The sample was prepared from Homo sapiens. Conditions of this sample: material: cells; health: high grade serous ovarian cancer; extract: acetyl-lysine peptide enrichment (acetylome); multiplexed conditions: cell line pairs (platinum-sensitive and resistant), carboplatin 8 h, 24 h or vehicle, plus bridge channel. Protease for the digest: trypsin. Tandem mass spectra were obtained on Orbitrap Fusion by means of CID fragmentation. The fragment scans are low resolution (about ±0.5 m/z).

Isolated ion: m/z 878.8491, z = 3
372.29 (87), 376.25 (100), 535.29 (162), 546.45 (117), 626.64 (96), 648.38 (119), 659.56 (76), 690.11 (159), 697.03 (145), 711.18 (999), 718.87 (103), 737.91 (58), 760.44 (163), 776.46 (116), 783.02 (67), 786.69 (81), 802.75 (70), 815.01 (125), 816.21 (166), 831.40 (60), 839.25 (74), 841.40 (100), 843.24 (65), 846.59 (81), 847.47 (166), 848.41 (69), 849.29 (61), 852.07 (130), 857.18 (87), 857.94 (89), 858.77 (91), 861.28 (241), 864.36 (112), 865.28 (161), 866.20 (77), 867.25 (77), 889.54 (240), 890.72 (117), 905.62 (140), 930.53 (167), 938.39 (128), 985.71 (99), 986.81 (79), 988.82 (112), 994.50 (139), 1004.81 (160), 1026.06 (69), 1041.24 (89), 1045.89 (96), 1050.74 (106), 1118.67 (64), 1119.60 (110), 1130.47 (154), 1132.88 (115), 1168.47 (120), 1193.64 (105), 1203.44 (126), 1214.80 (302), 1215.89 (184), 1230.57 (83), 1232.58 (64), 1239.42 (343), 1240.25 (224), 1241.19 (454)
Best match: (tmt)-AAYLQETGK(tmt)PLDETLK(ac)K(tmt) (99%)
Modified residues: a TMT 6/10/11-plex tag on the N-terminus, a TMT 6/10/11-plex tag on K9, acetylation on K16 and a TMT 6/10/11-plex tag on K17
Theoretical neutral mass: 2633.5249 Da
Mass error: +0.2 ppm
Backbone bonds with an ion: 14 of 16
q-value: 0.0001
Protein: Annexin A1 (ANXA1, P04083)
Location: 82-98
Neutral mass: 2633.525 Da
Order taken from the database: A1-A2, P10-L11
Assigned peaks:
y1: 376.25
y2: 546.45
y3: 659.56
y4: 760.44
y5: 889.54
y6: 1004.81
y8: 1214.80
y9++: 786.69
y10++: 815.01
y12++: 930.53
y13++: 994.50
y14++: 1050.74
b2: 372.29
b3: 535.29
b4: 648.38
b5: 776.46
b6: 905.62
b9++: 711.18
b11++: 816.21
b13++: 938.39
b14++: 988.82
b16++: 1130.47
y5 isotope: 890.72
y8 isotope: 1215.89